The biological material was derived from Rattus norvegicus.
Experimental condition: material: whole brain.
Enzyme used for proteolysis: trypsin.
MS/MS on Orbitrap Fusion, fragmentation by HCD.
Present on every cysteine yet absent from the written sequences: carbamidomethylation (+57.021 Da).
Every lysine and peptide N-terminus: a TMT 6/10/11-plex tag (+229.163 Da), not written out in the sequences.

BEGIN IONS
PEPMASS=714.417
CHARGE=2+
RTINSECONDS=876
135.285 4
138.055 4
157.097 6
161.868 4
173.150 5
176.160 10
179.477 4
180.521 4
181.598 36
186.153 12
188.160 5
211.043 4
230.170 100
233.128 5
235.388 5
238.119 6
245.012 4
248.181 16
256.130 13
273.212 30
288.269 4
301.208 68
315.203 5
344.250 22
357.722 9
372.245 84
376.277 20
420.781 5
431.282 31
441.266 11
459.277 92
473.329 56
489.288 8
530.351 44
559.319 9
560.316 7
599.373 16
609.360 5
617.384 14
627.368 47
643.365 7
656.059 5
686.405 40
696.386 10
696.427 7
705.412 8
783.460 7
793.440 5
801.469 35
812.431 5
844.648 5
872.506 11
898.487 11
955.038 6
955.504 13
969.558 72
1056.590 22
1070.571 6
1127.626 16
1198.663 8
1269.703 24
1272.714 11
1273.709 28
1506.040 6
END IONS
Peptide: AASPASPSGPK
Confidence: very high
Close rivals: n/a
Matched intensity: 74%
Bonds covered: 10 of 10
From protein: SH2 domain containing 3C (Predicted) (Sh2d3c, A6JU82)
Protein positions: 336-346
Taxon: Rattus norvegicus
Precursor neutral mass: 1426.819 Da
Residues whose order the peaks leave open: none
What each peak is: y1 (376.28) | y2 (473.33) | y3 (530.35) | y4 (617.38) | y5²⁺ (357.72) | y6 (801.47) | y7 (872.51) | y8 (969.56) | y9 (1056.59) | y10 (1127.63) | b1 (301.21) | b2 (372.25) | b3 (459.28) | b5 (627.37) | b8 (898.49) | b9 (955.50) | y4-H2O (599.37) | y5-H2O (696.43) | y6-H2O (783.46) | b3-H2O (441.27) | b5-H2O (609.36) | b6-H2O (696.39) | b7-H2O (793.44) | a1 (273.21) | a2 (344.25) | a3 (431.28) | parent-H2O²⁺ (705.41) | internal ASP-H2O (238.12) | internal ASP (256.13) | tag ion (230.17)